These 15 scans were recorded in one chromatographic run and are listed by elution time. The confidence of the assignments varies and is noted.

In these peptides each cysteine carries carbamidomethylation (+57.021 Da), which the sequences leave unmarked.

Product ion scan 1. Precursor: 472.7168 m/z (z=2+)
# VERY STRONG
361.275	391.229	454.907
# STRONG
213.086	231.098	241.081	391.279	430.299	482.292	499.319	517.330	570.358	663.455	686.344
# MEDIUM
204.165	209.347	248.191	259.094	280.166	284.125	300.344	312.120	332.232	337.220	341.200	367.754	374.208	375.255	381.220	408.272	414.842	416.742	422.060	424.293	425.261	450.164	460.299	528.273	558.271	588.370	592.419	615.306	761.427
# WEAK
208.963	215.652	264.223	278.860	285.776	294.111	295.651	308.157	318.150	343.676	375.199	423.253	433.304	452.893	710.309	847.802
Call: EEASS[+79.9663]PLK[+4.0251] - high, 99%
Chemical formula: C36H58[2H]4N9O18P; Error: -1.2 ppm; Order taken from the database: L7-K8
What each peak is:
y2+: 264.223
y3+: 361.275
y4+: 528.273
y5+: 615.306
y5++: 308.157
y6+: 686.344
y6++: 343.676
b2+: 259.094
y4-H3PO4+: 430.299
y4-H3PO4++: 215.652
y5-H3PO4+: 517.330
y6-H3PO4+: 588.370
b2-H2O+: 241.081
b3-H2O+: 312.120
a2+: 231.098

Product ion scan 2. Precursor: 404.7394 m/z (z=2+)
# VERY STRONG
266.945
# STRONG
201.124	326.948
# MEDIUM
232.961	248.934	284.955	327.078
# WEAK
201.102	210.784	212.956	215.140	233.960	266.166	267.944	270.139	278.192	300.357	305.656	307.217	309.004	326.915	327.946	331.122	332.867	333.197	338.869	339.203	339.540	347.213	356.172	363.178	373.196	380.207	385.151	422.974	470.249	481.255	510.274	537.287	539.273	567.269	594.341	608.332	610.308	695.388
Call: ITITNDK[+4.0251] - fairly high, 85%; ITLTNDK[+4.0251] - very low, 5%
Mass alone cannot separate the I and L versions.
Chemical formula: C34H57[2H]4N9O13; Error: +0.3 ppm; Order taken from the database: D6-K7
What each peak is (best match):
y2+: 266.166
y3+: 380.207
y4+: 481.255
y5+: 594.341
y6+: 695.388
b2+: 215.140
y3-NH3+: 363.178

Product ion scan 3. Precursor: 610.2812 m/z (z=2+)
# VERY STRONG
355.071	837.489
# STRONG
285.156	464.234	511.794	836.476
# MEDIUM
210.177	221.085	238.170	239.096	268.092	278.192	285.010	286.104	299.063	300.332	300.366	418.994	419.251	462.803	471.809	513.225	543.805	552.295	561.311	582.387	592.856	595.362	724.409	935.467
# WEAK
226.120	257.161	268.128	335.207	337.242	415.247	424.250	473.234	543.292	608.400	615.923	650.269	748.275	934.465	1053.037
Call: S[+79.9663]SENNGTLVSK[+4.0251] - low, 50%; SS[+79.9663]ENNGTLVSK[+4.0251] - very low, 20%; something else - very low, 30%
Too few site-determining ions to place the modification firmly.
What each peak is (best match):
y2+: 238.170
y3+: 337.242
y6+: 608.400
y8+: 836.476
b3-H3PO4+: 286.104

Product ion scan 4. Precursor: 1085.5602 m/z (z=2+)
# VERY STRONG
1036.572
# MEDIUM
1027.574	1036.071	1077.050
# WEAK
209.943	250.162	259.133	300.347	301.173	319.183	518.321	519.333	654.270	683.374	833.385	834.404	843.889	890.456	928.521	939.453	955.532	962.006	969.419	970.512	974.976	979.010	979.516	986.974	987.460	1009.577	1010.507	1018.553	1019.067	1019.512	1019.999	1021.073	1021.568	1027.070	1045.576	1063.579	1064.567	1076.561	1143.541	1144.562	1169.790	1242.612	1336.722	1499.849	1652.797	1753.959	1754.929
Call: R[+6.0201]SS[+79.9663]PSAR[+6.0201]PPDVPGQQPQAAK[+4.0251] - fairly high, 90%
Chemical formula: C75[13C]12H141[2H]4N30O32P; Error: +1.2 ppm; Order taken from the database: R1-S2, P4-R7, P8-D10, P12-Q15, P16-Q17
What each peak is:
y5+: 518.321
y9+: 928.521
y10+: 1027.574
y13+: 1336.722
y17+: 1753.959
b2+: 250.162
b7+: 834.404
b10+: 1143.541
b11+: 1242.612
b15+: 1652.797
b17++: 939.453
b18++: 974.976
b19++: 1010.507
b3-H3PO4+: 319.183
b6-H2O+: 654.270
b10-H3PO4+: 1045.576
b17-H3PO4++: 890.456
p-H3PO4++: 1036.572
p-H2O++: 1076.561
p-NH3++: 1077.050

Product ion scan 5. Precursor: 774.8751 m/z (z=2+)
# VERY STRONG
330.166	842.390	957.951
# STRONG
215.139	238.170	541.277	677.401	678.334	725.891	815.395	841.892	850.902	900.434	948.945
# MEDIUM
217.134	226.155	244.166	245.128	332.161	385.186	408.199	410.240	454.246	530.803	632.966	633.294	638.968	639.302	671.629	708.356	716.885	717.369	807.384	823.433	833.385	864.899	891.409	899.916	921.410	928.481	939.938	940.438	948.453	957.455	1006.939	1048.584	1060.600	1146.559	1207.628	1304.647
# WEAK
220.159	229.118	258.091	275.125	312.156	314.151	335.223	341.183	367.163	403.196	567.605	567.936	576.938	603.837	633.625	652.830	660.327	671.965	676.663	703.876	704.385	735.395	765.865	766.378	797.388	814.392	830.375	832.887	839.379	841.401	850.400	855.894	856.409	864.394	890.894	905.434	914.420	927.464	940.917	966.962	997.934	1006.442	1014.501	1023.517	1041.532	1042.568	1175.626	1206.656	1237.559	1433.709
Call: PFSAPKPQTSPS[+79.9663]PK - medium, 80%; PFSAPKPQTS[+79.9663]PSPK - very low, 5%; something else - very low, 15%
Too few site-determining ions to place the modification firmly.
What each peak is (best match):
y2+: 244.166
y8+: 921.410
y10+: 1146.559
b2+: 245.128
b3+: 332.161
b4+: 403.196
b10+: 1041.532
y2-H2O+: 226.155
y4-H3PO4+: 410.240
y8-H3PO4+: 823.433
y10-H3PO4+: 1048.584
y12-H3PO4+: 1206.656
b3-H2O+: 314.151
b4-H2O+: 385.186
b10-H2O+: 1023.517
b13-H3PO4++: 652.830
a2+: 217.134
p-H3PO4++: 725.891
p-H2O++: 765.865

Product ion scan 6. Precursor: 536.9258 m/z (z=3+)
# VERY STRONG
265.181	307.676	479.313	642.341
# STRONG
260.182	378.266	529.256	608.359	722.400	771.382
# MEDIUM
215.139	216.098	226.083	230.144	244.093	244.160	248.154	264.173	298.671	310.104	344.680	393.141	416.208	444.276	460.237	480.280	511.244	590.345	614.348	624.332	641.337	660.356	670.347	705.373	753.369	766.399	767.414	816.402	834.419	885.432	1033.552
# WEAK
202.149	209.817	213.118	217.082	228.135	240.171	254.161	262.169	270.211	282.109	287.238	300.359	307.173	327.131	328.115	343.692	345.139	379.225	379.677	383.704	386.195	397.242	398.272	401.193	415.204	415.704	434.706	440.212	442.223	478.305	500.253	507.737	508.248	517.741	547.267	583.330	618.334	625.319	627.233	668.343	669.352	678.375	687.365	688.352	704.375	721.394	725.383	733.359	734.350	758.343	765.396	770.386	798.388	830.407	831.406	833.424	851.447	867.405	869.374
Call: ESEK[+4.0251]S[+79.9663]LENETLNK[+4.0251] - medium, 65%; ES[+79.9663]EK[+4.0251]SLENETLNK[+4.0251] - very low, 35%
Too few site-determining ions to place the modification firmly.
What each peak is (best match):
y2+: 265.181
y3+: 378.266
y4+: 479.313
y5+: 608.359
y6+: 722.400
y7+: 851.447
b2+: 217.082
y2-NH3+: 248.154
y5-H2O+: 590.345
y6-NH3+: 705.373
y7-H2O+: 833.424
y7-NH3+: 834.419
y9-H3PO4+: 1033.552
b3-H2O+: 328.115
b4-H2O+: 460.237
b5-H3PO4+: 547.267
b5-H2O+: 627.233
b6-H3PO4+: 660.356
internal-NET-H2O: 327.131
internal-NET: 345.139

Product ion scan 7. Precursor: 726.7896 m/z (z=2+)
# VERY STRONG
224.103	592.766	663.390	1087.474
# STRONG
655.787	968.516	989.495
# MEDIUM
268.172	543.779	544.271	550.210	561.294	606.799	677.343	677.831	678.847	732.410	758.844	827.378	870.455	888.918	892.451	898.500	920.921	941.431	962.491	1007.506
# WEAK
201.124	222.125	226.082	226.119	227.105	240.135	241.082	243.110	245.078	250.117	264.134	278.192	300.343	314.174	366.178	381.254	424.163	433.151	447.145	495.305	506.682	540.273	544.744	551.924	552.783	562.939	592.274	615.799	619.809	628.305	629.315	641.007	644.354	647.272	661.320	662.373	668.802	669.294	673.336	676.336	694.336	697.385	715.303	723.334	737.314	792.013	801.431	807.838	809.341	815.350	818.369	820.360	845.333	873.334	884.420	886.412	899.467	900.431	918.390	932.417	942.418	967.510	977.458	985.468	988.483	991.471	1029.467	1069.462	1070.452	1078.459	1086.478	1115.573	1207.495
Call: TS[+79.9663]PPCS[+79.9663]PANLSR[+6.0201] - fairly high, 90%; T[+79.9663]SPPCS[+79.9663]PANLSR[+6.0201] - very low, 10%
Too few site-determining ions to place the modification firmly.
Chemical formula: C46[13C]6H89N17O25P2S; Error: +2.3 ppm; Order taken from the database: T1-S2, P4-S6, P7-N9, S11-R12
What each peak is (best match):
y2+: 268.172
y3+: 381.254
y6+: 663.390
y9+: 1087.474
y10++: 592.766
y7-H3PO4+: 732.410
y8-H3PO4+: 892.451
y9-H3PO4+: 989.495
y9-H2O+: 1069.462
y9-NH3+: 1070.452
y10-H3PO4++: 543.779

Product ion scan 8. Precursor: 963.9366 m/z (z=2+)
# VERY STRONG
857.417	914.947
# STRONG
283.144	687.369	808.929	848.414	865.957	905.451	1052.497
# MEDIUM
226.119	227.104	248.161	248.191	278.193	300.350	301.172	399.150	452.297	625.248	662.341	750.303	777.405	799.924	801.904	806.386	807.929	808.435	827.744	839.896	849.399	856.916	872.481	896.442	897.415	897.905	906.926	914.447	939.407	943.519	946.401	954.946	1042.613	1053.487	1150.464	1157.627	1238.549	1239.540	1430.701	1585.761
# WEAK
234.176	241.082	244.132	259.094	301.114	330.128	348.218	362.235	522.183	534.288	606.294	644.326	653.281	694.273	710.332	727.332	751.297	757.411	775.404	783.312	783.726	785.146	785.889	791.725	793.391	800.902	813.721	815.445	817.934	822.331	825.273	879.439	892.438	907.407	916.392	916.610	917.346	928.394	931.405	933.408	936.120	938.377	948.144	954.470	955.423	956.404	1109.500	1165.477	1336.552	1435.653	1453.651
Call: S[+79.9663]R[+6.0201]S[+79.9663]PESQVIGENTK[+4.0251]QP - high, 98%
Chemical formula: C66[13C]6H119[2H]4N23O34P2; Error: +2.9 ppm; Order taken from the database: S1-R2, S3-I9, G10-E11, N12-K14, Q15-P16
What each peak is:
y2+: 244.132
y7+: 777.405
b2+: 330.128
b9+: 1150.464
b11+: 1336.552
y2-H2O+: 226.119
y2-NH3+: 227.104
y8-H2O+: 872.481
b3-H3PO4+: 399.150
b5-H3PO4+: 625.248
b8-H3PO4+: 939.407
b9-H3PO4+: 1052.497
b10-H3PO4+: 1109.500
b11-H3PO4+: 1238.549
b13-H3PO4+: 1453.651
b13-H3PO4++: 727.332
b14-H3PO4+: 1585.761
b14-H3PO4++: 793.391
b15-H3PO4++: 857.417
b15-NH3++: 897.905
p-H3PO4++: 914.947
p-H2O++: 954.946
p-NH3++: 955.423
internal-GEN: 301.114
internal-NTK[+4.0251]: 348.218
internal-TK[+4.0251]Q: 362.235

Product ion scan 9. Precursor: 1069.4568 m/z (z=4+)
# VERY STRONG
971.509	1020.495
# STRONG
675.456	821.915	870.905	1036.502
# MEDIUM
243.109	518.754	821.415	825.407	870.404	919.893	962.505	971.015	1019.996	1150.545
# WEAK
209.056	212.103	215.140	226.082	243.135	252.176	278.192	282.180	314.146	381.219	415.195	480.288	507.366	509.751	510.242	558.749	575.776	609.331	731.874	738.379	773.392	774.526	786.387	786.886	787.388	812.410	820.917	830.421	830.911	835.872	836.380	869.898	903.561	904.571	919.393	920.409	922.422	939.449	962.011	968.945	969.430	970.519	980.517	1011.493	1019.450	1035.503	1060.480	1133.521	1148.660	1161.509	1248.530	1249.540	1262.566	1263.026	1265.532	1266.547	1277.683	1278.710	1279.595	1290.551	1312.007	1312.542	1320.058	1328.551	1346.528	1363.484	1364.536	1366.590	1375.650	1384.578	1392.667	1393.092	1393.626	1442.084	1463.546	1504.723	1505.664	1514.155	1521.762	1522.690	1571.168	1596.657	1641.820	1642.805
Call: NQATSATSEK[+4.0251]DNDDDQS[+79.9663]DK[+4.0251]GT[+79.9663]YTIELENPNSEEVEAR[+6.0201] - very low, 20%; NQATSATSEK[+4.0251]DNDDDQS[+79.9663]DK[+4.0251]GTYT[+79.9663]IELENPNSEEVEAR[+6.0201] - very low, 15%; NQATS[+79.9663]ATSEK[+4.0251]DNDDDQSDK[+4.0251]GT[+79.9663]YTIELENPNSEEVEAR[+6.0201] - very low, 5%; NQATS[+79.9663]ATSEK[+4.0251]DNDDDQS[+79.9663]DK[+4.0251]GTYTIELENPNSEEVEAR[+6.0201] - very low, 5%; something else - low, 55%
Too few site-determining ions to place the modification firmly.
What each peak is (best match):
y2+: 252.176
y3+: 381.219
y4+: 480.288
y5+: 609.331
y6+: 738.379
y7+: 825.407
y8+: 939.449
y9+: 1036.502
y9++: 518.754
y10+: 1150.545
y10++: 575.776
y11+: 1279.595
y12+: 1392.667
b2+: 243.109
b3+: 314.146
b4+: 415.195
b15+: 1596.657
b25++: 1442.084
y8-NH3+: 922.422
y9-H2O++: 509.751
y9-NH3++: 510.242
y10-NH3+: 1133.521
y11-NH3+: 1262.566
y12-NH3+: 1375.650
y18-H3PO4++: 1019.996
b2-NH3+: 226.082
b23-H2O++: 1312.007
b24-H3PO4++: 1328.551
b25-H3PO4++: 1393.092
b27-H3PO4++: 1514.155
b28-H3PO4++: 1571.168

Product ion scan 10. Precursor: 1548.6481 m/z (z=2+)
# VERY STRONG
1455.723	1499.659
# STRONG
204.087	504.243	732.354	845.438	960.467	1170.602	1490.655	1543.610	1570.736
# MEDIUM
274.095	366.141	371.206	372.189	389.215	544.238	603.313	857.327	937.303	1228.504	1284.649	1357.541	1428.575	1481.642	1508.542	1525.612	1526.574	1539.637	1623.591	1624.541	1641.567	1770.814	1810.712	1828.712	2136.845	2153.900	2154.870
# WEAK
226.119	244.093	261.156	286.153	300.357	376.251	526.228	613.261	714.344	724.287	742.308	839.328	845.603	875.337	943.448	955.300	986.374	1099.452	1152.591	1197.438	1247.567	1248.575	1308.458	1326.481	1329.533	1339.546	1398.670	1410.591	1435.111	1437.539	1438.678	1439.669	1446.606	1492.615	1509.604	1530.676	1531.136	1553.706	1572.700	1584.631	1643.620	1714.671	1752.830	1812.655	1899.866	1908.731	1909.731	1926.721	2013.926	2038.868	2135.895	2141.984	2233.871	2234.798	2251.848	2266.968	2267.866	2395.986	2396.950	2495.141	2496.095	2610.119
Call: EREES[+79.9663]EDELEEAN[+0.9840]GNNPIDIEVDQNK - fairly high, 90%
Chemical formula: C121H191N34O59P; Error: +2.8 ppm; Order taken from the database: E1-R2, S5-D7, E8-L9, E11-A12, P17-I18, N25-K26
What each peak is:
y2+: 261.156
y3+: 389.215
y4+: 504.243
y5+: 603.313
y6+: 732.354
y7+: 845.438
y8+: 960.467
y10+: 1170.602
y11+: 1284.649
y12+: 1398.670
y13+: 1455.723
y14+: 1570.736
y16+: 1770.814
y17+: 1899.866
y19+: 2141.984
b2+: 286.153
b4+: 544.238
b7+: 955.300
b9+: 1197.438
b10+: 1326.481
b12+: 1526.574
b13+: 1641.567
b15+: 1812.655
b16+: 1926.721
b18+: 2136.845
b19+: 2251.848
y3-H2O+: 371.206
y3-NH3+: 372.189
y6-H2O+: 714.344
y8-NH3+: 943.448
y10-H2O+: 1152.591
y13-NH3+: 1438.678
y14-NH3+: 1553.706
y16-H2O+: 1752.830
b4-H2O+: 526.228
b5-H3PO4+: 613.261
b6-H3PO4+: 742.308
b7-H3PO4+: 857.327
b7-H2O+: 937.303
b8-H3PO4+: 986.374
b9-H3PO4+: 1099.452
b10-H3PO4+: 1228.504
b10-H2O+: 1308.458
b11-H3PO4+: 1357.541
b12-H3PO4+: 1428.575
b12-H2O+: 1508.542
b13-H3PO4+: 1543.610
b13-H2O+: 1623.591
b13-NH3+: 1624.541
b15-H3PO4+: 1714.671
b16-H3PO4+: 1828.712
b18-H3PO4+: 2038.868
b19-H3PO4+: 2153.900
b19-H2O+: 2233.871
b19-NH3+: 2234.798
b20-H3PO4+: 2266.968
b21-H3PO4+: 2395.986
b23-H3PO4+: 2610.119
p-H3PO4++: 1499.659
p-H2O++: 1539.637
internal-DQ: 244.093

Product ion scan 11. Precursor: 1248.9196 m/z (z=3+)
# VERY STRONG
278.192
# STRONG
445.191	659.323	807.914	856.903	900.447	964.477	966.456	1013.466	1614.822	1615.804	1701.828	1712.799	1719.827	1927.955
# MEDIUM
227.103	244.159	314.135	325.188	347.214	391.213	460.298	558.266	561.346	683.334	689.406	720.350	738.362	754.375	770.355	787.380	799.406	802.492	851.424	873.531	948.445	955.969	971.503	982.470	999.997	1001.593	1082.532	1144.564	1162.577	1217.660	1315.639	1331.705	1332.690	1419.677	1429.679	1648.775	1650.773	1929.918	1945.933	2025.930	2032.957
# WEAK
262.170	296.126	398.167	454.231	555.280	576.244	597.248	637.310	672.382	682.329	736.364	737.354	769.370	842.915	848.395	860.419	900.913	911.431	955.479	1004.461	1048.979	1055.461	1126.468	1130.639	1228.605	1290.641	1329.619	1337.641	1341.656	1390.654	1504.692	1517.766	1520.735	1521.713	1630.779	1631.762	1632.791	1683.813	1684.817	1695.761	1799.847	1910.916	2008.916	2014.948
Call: EK[+4.0251]EPSYPMPVQETQAPESPGENSEQALQTLS[+79.9663]PR[+6.0201] - high, 99%
Chemical formula: C149[13C]6H241[2H]4N42O61PS; Error: +2.6 ppm; Order taken from the database: E1-K2, P4-Y6, P7-M8, P9-V10, P16-E17, P19-E21, E24-Q25, A26-L27, T29-L30, P32-R33
What each peak is:
y2+: 278.192
y3+: 445.191
y5+: 659.323
y6+: 787.380
y8+: 971.503
y10+: 1228.605
y11+: 1315.639
y12+: 1429.679
y15+: 1712.799
y15++: 856.903
y16+: 1799.847
y18+: 2025.930
y18++: 1013.466
y19++: 1048.979
b2+: 262.170
b3+: 391.213
b6+: 738.362
b8+: 966.456
b10+: 1162.577
b11+: 1290.641
b12+: 1419.677
b13+: 1520.735
b14+: 1648.775
b15+: 1719.827
b15++: 860.419
b17+: 1945.933
b18+: 2032.957
b30++: 1650.773
y3-H3PO4+: 347.214
y4-H3PO4+: 460.298
y5-H3PO4+: 561.346
y6-H3PO4+: 689.406
y6-H2O+: 769.370
y6-NH3+: 770.355
y7-H3PO4+: 802.492
y8-H3PO4+: 873.531
y9-H3PO4+: 1001.593
y9-NH3+: 1082.532
y10-H3PO4+: 1130.639
y11-H3PO4+: 1217.660
y12-H3PO4+: 1331.705
y14-H3PO4+: 1517.766
y15-H3PO4+: 1614.822
y15-NH3+: 1695.761
y15-H3PO4++: 807.914
y15-NH3++: 848.395
y18-H3PO4+: 1927.955
y18-NH3+: 2008.916
y18-H3PO4++: 964.477
y18-H2O++: 1004.461
y19-H3PO4++: 999.997
b2-H2O+: 244.159
b6-H2O+: 720.350
b8-H2O+: 948.445
b10-H2O+: 1144.564
b11-NH3++: 637.310
b14-H2O+: 1630.779
b14-NH3+: 1631.762
b18-H2O+: 2014.948
internal-EP: 227.103
internal-EPS-H2O: 296.126
internal-EPS: 314.135
internal-PVQ: 325.188
internal-PGEN: 398.167
internal-PVQE: 454.231
internal-PVQET: 555.280
internal-PESPGE: 597.248
internal-PMPVQE: 682.329
internal-PVQETQ: 683.334

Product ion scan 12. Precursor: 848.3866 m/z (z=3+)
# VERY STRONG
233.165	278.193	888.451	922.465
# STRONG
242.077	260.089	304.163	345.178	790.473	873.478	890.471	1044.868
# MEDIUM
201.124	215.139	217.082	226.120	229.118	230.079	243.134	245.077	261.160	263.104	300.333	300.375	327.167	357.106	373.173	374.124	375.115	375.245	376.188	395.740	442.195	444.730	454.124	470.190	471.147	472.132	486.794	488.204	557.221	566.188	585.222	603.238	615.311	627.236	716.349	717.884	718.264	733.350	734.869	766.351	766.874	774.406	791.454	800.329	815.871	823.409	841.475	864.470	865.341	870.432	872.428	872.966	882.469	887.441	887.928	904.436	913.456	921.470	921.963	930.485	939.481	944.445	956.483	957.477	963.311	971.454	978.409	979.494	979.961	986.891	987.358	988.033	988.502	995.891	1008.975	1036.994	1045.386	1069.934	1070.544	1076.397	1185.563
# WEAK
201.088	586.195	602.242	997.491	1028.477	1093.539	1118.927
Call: GSDIDNPTLTVM[+15.9949]DIS[+79.9663]PPSR[+6.0201]S[+79.9663]PR[+6.0201] - fairly high, 90%; GSDIDNPTLTVM[+15.9949]DIS[+79.9663]PPS[+79.9663]R[+6.0201]SPR[+6.0201] - very low, 5%
Too few site-determining ions to place the modification firmly.
Chemical formula: C86[13C]12H165N29O43P2S; Error: +6.5 ppm; Order taken from the database: G1-D3, P7-S15, P16-S18, R19-S20, P21-R22
What each peak is (best match):
y2+: 278.193
y4++: 304.163
y7+: 888.451
y7++: 444.730
y16++: 971.454
y17++: 1028.477
b3+: 260.089
b4+: 373.173
b5+: 488.204
b6+: 602.242
y7-H3PO4+: 790.473
y7-H2O+: 870.432
y7-H3PO4++: 395.740
y8-H3PO4+: 957.477
y12-H3PO4++: 716.349
y13-H3PO4++: 766.874
y14-H3PO4++: 823.409
y16-H3PO4++: 922.465
y17-H3PO4++: 979.494
y18-H3PO4++: 1036.994
y19-H3PO4++: 1093.539
b3-H2O+: 242.077
b5-H2O+: 470.190
b6-NH3+: 585.222
a4+: 345.178

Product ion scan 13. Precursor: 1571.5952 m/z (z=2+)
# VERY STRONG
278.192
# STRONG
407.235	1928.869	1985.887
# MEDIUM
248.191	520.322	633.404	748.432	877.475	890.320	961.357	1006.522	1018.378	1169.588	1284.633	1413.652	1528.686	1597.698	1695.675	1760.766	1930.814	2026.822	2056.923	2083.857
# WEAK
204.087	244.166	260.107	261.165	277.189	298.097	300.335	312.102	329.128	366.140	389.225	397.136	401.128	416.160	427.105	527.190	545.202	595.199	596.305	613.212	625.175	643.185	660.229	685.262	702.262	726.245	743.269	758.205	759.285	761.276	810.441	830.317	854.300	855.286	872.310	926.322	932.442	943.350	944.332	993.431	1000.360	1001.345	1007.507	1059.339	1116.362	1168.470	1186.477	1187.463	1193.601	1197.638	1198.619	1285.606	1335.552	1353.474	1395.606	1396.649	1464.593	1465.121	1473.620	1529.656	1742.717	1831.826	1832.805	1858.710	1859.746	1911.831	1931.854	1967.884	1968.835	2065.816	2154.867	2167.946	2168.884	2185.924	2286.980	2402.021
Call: MQS[+79.9663]SEDTEAGPAYS[+79.9663]DEDYEEDIIEPR[+6.0201] - fairly high, 90%; MQSS[+79.9663]EDTEAGPAYS[+79.9663]DEDYEEDIIEPR[+6.0201] - very low, 5%
Too few site-determining ions to place the modification firmly.
Chemical formula: C117[13C]6H184N30O60P2S; Error: +2.9 ppm; Order taken from the database: M1-Q2, S4-E5, T7-E8, P11-Y13, E16-D17, P25-R26
What each peak is (best match):
y2+: 278.192
y3+: 407.235
y4+: 520.322
y5+: 633.404
y6+: 748.432
y7+: 877.475
y8+: 1006.522
y9+: 1169.588
y11+: 1413.652
y12+: 1528.686
y13+: 1695.675
y16+: 2026.822
y17+: 2083.857
y18+: 2154.867
b2+: 260.107
b3+: 427.105
b5+: 643.185
b6+: 758.205
b9+: 1059.339
b10+: 1116.362
y2-NH3+: 261.165
y3-H2O+: 389.225
y13-H3PO4+: 1597.698
y14-H3PO4+: 1760.766
y15-H3PO4+: 1831.826
y16-H3PO4+: 1928.869
y17-H3PO4+: 1985.887
y17-H2O+: 2065.816
y17-H3PO4++: 993.431
y18-H3PO4+: 2056.923
y19-H3PO4+: 2185.924
y20-H3PO4+: 2286.980
y21-H3PO4+: 2402.021
b3-H3PO4+: 329.128
b4-H3PO4+: 416.160
b5-H3PO4+: 545.202
b5-H2O+: 625.175
b6-H3PO4+: 660.229
b7-H3PO4+: 761.276
b8-H3PO4+: 890.320
b9-H3PO4+: 961.357
b10-H3PO4+: 1018.378
b12-H3PO4+: 1186.477

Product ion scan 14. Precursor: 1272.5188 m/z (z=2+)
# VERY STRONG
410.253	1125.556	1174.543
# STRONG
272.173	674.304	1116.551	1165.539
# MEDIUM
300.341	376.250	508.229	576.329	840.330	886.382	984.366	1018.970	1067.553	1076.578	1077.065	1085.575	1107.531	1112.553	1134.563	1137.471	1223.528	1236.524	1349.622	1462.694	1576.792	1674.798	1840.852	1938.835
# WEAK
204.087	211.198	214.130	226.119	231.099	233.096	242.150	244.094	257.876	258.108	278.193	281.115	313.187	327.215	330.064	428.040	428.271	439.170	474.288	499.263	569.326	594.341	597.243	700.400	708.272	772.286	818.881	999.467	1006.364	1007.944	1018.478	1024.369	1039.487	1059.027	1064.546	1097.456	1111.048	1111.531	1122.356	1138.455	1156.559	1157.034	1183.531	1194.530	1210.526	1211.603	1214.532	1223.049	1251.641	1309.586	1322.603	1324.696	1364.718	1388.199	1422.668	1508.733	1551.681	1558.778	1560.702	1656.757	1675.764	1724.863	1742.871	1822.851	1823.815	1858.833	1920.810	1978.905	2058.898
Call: GRLT[+79.9663]PS[+79.9663]PDIIVLS[+79.9663]DNEASS[+79.9663]PR - high, 98%
Chemical formula: C94H162N28O46P4; Error: +3.2 ppm; Order taken from the database: G1-R2, P5-S6, P7-D8, S13-D14, N15-E16, A17-S18, P20-R21
What each peak is:
y2+: 272.173
y3+: 439.170
y5+: 597.243
y7+: 840.330
y9+: 1122.356
y13+: 1560.702
b2+: 214.130
b3+: 327.215
b4+: 508.229
b6+: 772.286
b8+: 984.366
b9+: 1097.456
b10+: 1210.526
b11+: 1309.586
b12+: 1422.668
y5-H3PO4+: 499.263
y6-H2O+: 708.272
y9-H3PO4+: 1024.369
y10-H3PO4+: 1137.471
y11-H3PO4+: 1236.524
y12-H3PO4+: 1349.622
y13-H3PO4+: 1462.694
y15-H3PO4+: 1674.798
y17-H3PO4+: 1938.835
b4-H3PO4+: 410.253
b6-H3PO4+: 674.304
b8-H3PO4+: 886.382
b9-H3PO4+: 999.467
b10-H3PO4+: 1112.553
b11-H3PO4+: 1211.603
b12-H3PO4+: 1324.696
p-H3PO4++: 1223.528

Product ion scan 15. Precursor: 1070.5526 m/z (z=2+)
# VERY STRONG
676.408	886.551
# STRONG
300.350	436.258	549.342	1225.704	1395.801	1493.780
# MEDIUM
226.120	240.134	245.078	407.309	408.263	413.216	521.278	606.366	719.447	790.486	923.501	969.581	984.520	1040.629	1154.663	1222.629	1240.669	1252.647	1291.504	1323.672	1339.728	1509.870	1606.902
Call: LT[+79.9663]PAAIGIANAT[+79.9663]PIPGDLLR[+6.0201] - high, 99%
Chemical formula: C83[13C]6H154N24O32P2; Error: +3.2 ppm; Order taken from the database: L1-T2, P3-I6, G7-I8, N10-T12, P13-I14, P15-D17, L18-R20
What each peak is:
y3+: 407.309
y6+: 676.408
y8+: 886.551
y11+: 1252.647
y12+: 1323.672
y14+: 1493.780
y18++: 923.501
y9-H3PO4+: 969.581
y10-H3PO4+: 1040.629
y11-H3PO4+: 1154.663
y12-H3PO4+: 1225.704
y14-H3PO4+: 1395.801
b5-H3PO4+: 436.258
b6-H3PO4+: 549.342
b7-H3PO4+: 606.366
b8-H3PO4+: 719.447
b9-H3PO4+: 790.486
internal-PAA: 240.134

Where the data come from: The material is from Homo sapiens. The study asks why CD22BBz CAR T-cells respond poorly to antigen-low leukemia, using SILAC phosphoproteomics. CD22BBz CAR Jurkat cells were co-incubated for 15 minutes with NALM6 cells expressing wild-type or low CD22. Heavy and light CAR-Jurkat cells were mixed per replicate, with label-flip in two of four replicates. Sample conditions: strain: Jurkat (CD22BBz CAR clone) co-incubated with NALM6; material: cells; time: 15 min co-incubation; extract: phosphopeptides (TiO2 and Fe-NTA enrichment); fraction: high pH fraction 6. The digesting enzyme was trypsin. Peptides were fragmented with HCD and the spectra were recorded on Q Exactive HF-X.